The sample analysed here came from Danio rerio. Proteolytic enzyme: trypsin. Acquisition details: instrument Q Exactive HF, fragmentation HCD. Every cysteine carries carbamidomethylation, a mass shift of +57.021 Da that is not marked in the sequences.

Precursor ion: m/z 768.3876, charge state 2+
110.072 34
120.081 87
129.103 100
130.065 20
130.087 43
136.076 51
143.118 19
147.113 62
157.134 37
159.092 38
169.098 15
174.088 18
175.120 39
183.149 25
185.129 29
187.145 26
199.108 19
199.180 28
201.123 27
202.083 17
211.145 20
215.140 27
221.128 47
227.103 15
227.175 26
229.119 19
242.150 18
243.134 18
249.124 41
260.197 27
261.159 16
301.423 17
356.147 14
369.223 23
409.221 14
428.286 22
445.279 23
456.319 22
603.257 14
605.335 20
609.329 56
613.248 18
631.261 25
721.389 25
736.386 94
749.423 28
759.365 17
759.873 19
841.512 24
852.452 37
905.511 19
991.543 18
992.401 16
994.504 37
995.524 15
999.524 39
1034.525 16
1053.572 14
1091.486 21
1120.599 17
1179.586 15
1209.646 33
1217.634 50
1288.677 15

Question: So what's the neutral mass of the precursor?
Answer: Subtract 1.00728 from the m/z and multiply the result by 2: 1534.761 Da.

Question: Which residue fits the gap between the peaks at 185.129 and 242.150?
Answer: Difference 57.021, in line with glycine (G) (residue mass 57.021).

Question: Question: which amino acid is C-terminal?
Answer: Arginine, R.

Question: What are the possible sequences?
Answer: LAGDGQSWAQIFSR [confident, 99%]

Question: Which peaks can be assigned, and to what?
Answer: 175.120: y1 | 409.221: y3 | 721.389: y6 | 994.504: y8 | 1179.586: y10 | 185.129: b2 | 242.150: b3 | 157.134: a2 | 759.365: precursor-H2O++ | 759.873: precursor-NH3++ | 120.081: immonium F | 159.092: immonium W

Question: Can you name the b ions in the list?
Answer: b2 and b3.

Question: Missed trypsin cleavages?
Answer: Count: 0.

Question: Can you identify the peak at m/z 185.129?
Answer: m/z 185.129, ion b2, the first 2 residues (LA), charge 1+.

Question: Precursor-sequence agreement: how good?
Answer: The deviation from the calculated m/z of 768.3837 is +5.1 ppm.